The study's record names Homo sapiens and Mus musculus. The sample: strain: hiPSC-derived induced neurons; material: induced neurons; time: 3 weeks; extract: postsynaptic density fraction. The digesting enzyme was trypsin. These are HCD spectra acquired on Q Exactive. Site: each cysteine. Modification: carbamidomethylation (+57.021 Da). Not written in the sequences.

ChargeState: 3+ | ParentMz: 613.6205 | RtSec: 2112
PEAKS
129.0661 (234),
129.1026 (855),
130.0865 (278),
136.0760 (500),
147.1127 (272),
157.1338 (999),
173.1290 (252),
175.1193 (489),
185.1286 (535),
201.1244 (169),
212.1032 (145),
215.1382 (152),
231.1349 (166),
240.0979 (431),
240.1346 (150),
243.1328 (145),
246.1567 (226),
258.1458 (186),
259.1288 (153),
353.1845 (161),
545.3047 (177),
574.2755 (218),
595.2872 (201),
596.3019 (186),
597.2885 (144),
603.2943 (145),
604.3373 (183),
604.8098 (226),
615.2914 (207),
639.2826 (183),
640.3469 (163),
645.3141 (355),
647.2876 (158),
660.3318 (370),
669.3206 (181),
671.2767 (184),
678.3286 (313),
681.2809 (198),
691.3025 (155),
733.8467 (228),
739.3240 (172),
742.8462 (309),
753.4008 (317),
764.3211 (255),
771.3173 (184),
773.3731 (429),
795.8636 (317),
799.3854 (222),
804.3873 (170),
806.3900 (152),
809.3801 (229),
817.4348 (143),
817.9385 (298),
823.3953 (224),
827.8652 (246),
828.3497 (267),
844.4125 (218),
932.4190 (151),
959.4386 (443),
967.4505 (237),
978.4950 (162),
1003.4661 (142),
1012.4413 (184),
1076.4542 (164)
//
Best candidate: ALIAEHQTFM(+15.99)EEM(+15.99)TR (high, 99%)
Mods: oxidation on M10 and oxidation on M13 | Error: +3.2 ppm | Share of listed intensity explained: 26% | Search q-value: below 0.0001 | Neutral mass: 1837.840 Da | Residues whose order the peaks leave open: A1-L2, A4-E5, H6-Q7, T8-M10, M13-T14
Peak annotations:
  157.1338 a2+
  175.1193 y1+
  185.1286 b2+
  212.1032 y3++
  639.2826 y10-CH4SO++
  671.2767 y10++
  681.2809 y5+
  739.3240 y12-CH4SO++
  764.3211 y6-CH4SO+
  771.3173 y12++
  795.8636 y13-CH4SO++
  827.8652 y13++
  1012.4413 y8-CH4SO+
  1076.4542 y8+